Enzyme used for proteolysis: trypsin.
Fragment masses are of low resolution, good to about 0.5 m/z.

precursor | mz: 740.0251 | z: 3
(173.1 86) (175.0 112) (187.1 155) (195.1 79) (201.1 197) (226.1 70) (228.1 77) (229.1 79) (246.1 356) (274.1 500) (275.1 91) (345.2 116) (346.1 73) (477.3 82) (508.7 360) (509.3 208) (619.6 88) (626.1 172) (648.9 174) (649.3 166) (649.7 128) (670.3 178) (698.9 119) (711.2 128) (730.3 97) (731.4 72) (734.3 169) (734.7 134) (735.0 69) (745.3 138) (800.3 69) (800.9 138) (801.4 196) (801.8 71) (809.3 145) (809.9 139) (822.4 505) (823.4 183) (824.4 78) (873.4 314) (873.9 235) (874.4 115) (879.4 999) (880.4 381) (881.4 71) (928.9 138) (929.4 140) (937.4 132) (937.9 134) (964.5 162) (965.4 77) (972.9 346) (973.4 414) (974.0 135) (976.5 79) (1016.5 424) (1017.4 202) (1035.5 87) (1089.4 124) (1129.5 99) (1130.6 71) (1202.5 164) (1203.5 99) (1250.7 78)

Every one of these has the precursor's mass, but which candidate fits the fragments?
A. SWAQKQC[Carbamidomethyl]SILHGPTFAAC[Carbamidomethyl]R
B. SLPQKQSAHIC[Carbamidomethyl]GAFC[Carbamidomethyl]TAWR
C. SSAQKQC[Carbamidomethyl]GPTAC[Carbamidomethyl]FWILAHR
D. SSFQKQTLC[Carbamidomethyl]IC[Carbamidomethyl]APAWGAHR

Best fit: A

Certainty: 0.99
Ions assigned: {"879.4": "y8+", "822.4": "y7+", "274.1": "b2+", "1016.5": "y9+", "973.4": "y17++", "880.4": "y8+ isotope", "508.7": "y9++", "246.1": "a2+", "873.4": "y15++", "1017.4": "y9+ isotope", "823.4": "y7+ isotope", "670.3": "b11++", "734.3": "precursor-H2O+++", "649.3": "y17+++", "1202.5": "b10+", "809.3": "y14++", "745.3": "y13++", "937.9": "y16++", "711.2": "y18+++", "1089.4": "b9+", "698.9": "b12++", "345.2": "b3+", "175.0": "y1+", "1203.5": "b10+ isotope", "1129.5": "y10+", "173.1": "b3++", "477.3": "y4+", "976.5": "b8+", "1130.6": "y10+ isotope", "800.3": "y14-H2O++"}